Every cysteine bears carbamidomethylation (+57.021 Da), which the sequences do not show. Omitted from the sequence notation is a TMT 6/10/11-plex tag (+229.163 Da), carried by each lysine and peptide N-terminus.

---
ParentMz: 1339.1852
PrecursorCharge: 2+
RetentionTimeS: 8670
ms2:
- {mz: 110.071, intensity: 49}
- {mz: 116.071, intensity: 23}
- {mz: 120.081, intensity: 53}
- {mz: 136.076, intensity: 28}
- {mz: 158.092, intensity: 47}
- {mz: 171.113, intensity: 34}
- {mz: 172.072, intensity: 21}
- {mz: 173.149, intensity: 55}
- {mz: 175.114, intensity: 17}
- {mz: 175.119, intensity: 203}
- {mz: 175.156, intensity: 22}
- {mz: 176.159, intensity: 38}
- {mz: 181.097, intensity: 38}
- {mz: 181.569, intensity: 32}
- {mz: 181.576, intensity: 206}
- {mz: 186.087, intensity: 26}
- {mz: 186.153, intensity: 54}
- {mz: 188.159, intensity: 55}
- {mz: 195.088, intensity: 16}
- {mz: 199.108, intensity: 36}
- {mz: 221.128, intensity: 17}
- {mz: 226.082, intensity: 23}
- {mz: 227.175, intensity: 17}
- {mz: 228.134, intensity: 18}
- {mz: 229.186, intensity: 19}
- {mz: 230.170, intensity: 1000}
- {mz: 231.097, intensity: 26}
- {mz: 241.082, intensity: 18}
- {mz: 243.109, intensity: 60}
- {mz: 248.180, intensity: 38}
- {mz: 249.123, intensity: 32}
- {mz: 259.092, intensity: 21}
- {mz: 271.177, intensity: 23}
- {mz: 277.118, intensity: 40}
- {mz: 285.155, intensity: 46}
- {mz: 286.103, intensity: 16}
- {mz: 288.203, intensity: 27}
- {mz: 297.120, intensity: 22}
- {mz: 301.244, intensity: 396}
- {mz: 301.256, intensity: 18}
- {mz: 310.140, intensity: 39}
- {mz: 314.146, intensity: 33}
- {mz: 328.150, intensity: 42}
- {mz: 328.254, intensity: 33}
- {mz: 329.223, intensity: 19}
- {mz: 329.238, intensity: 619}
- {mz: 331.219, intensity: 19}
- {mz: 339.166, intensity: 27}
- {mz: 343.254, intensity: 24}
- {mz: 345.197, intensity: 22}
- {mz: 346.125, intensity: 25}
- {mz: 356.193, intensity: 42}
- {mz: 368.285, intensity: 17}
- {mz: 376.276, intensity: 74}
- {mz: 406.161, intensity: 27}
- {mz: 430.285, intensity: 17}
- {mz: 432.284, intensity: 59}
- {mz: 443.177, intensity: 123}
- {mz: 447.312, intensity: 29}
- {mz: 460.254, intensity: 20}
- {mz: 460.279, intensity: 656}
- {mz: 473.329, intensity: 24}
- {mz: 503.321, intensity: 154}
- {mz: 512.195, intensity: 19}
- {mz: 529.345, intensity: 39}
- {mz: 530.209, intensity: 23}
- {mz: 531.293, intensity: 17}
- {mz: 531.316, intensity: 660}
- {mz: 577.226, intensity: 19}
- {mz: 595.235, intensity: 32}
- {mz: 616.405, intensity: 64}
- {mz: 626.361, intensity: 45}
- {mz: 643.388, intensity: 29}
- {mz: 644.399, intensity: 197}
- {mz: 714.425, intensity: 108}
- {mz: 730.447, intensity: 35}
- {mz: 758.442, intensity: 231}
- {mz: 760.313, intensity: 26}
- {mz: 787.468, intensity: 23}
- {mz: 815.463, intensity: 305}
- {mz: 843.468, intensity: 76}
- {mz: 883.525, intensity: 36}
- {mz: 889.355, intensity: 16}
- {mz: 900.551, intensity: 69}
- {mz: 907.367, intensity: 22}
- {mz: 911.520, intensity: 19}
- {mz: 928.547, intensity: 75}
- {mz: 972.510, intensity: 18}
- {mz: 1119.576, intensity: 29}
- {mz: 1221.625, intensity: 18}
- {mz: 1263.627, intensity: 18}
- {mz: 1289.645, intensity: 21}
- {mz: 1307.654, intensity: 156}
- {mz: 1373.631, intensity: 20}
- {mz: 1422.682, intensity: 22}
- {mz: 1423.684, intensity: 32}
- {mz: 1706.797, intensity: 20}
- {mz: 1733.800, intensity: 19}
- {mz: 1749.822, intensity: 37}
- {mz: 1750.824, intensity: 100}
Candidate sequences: {"VMAINGIPTEDSTFEEANQLLR": 0.99}
Molecular formula: C113[13C]4H190N29[15N]O39S
Calculated monoisotopic mass: 2676.3632 Da
Matched intensity: 81%
Bond coverage: 17 of 21
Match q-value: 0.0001
Species: Mus musculus
Order not shown by the fragments: P8-E10, S12-T13, Q19-L20
Identified fragments: 230.17 [intact tag], 531.32 [b3], 460.28 [b2], 329.24 [b1], 301.24 [a1], 815.46 [b6], 758.44 [b5], 175.12 [y1], 644.40 [b4], 1307.65 [y11], 503.32 [a3], 443.18 [internal PTED], 714.43 [y6], 843.47 [y7], 928.55 [b7], 900.55 [a7], 616.41 [a4], 243.11 [internal NQ], 432.28 [a2], 120.08 [imm(F)], 158.09 [y1-17], 285.16 [internal ING], 626.36 [y5-17], 356.19 [internal NQL], 328.15 [internal PTE], 277.12 [internal FE], 529.35 [y4], 310.14 [internal PTE-18], 181.10 [internal PT-18], 1749.82 [y15], 199.11 [internal PT], 730.45 [a5], 171.11 [internal GI], 314.15 [internal ANQ], 1423.68 [y12 M+1], 249.12 [internal TF], 1119.58 [y9], 643.39 [y5], 406.16 [internal FEE], 288.20 [y2], 231.10 [internal TE], 186.09 [internal AN], 346.13 [internal TED], 530.21 [internal PTEDS], 271.18 [y2-17], 787.47 [a6], 1422.68 [y12], 259.09 [internal EE], 172.07 [internal NG], 1289.65 [y11-18], 911.52 [b7-17], 241.08 [internal EE-18], 972.51 [y8], 228.13 [internal IN], 227.18 [internal LL], 221.13 [internal TF-28]

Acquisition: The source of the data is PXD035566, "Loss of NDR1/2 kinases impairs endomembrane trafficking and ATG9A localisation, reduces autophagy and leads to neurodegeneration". Sample origin: Mus musculus. Conditions of this sample: strain: C57BL/6J background; material: hippocampus; time: postnatal day 20; extract: total proteome (phospho-enrichment flow-through), high-pH reversed-phase fraction; tmt mix: 5 control and 5 Ndr1/2 double knockout hippocampi; fraction: high-pH fraction 4. The digestion used trypsin. Fragmentation: HCD; instrument: Orbitrap Eclipse.